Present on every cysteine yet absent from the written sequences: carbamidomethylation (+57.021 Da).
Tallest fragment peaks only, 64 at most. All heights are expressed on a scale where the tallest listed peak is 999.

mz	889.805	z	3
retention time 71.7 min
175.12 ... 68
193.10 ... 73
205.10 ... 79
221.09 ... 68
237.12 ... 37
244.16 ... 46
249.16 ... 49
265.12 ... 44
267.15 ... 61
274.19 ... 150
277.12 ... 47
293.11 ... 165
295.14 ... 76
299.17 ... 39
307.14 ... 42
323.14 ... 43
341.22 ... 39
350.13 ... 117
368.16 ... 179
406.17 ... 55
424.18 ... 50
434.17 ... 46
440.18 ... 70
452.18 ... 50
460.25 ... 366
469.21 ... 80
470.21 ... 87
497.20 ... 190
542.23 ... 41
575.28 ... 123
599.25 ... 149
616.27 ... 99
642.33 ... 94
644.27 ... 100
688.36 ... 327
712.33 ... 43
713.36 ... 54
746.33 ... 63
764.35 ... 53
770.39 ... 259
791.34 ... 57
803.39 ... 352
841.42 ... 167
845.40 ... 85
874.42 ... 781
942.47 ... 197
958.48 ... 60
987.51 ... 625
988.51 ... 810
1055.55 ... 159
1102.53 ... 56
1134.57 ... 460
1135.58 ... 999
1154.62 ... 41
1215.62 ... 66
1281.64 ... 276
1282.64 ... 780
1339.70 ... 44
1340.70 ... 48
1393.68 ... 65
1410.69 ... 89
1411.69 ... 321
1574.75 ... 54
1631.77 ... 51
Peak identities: {"175.12": "y1", "642.33": "y6", "713.36": "y7", "770.39": "y8", "841.42": "y9", "942.47": "y10", "1055.55": "y11", "1154.62": "y12", "1339.70": "y14", "874.42": "b9", "1102.53": "b11", "1215.62": "b12", "1340.70": "y14 13C"}
First choice: TGVPAYAVDEVILGQVLTAGAGQNPAR (probable, 90%)
PTMs: none; Matched intensity: 19%; Bond coverage: 12 of 26; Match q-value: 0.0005; Residues whose order the peaks leave open: T1-D9, E10-V11, G14-Q15, G22-A26

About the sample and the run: Peptides were generated by digestion with trypsin. Instrument: Orbitrap Fusion Lumos (fragmentation by HCD).